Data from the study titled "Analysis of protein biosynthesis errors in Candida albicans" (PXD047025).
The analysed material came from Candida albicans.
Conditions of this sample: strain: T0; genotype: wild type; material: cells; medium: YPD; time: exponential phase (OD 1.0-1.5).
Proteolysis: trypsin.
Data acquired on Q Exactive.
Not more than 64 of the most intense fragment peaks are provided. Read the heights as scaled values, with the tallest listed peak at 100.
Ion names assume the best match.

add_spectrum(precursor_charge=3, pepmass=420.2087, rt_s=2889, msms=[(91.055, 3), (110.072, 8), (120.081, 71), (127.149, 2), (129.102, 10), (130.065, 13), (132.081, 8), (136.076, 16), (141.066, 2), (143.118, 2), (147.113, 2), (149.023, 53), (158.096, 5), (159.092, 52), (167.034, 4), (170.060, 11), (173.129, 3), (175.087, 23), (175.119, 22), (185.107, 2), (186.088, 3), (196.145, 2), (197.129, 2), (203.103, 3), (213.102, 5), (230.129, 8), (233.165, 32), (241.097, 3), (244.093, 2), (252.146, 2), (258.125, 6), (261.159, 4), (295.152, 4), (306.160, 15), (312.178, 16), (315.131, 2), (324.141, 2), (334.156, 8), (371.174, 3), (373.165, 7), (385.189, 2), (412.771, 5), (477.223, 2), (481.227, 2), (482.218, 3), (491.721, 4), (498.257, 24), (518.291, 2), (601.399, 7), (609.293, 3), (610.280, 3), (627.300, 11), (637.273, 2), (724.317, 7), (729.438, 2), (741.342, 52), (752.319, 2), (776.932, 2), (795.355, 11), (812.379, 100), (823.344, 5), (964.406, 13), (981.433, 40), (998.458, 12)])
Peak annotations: 175.12 -> y1 +R; 312.18 -> y2 +H; 498.26 -> y3 +W; 627.30 -> y4 +E; 741.34 -> y5 +N; 371.17 -> y5^2+; 812.38 -> y6 +A; 998.46 -> y7 +W; 261.16 -> b2 +IF; 295.15 -> y2-17; 481.23 -> y3-17; 609.29 -> y4-18; 724.32 -> y5-17; 795.36 -> y6-17; 981.43 -> y7-17; 233.17 -> a2; 186.09 -> int AN; 230.13 -> int WA-28; 244.09 -> int NE; 258.13 -> int WA; 306.16 -> int FW-28; 315.13 -> int ANE; 334.16 -> int FW; 110.07 -> H immonium; 120.08 -> F immonium; 159.09 -> W immonium
First choice: IFWANEWHR
Certainty: 99%
PTMs: none
Precursor error: -0.0 ppm
Explained intensity: 69%
Source protein: Large ribosomal subunit protein mL67 (MHR1, Q5A2A2)
Location: 173-181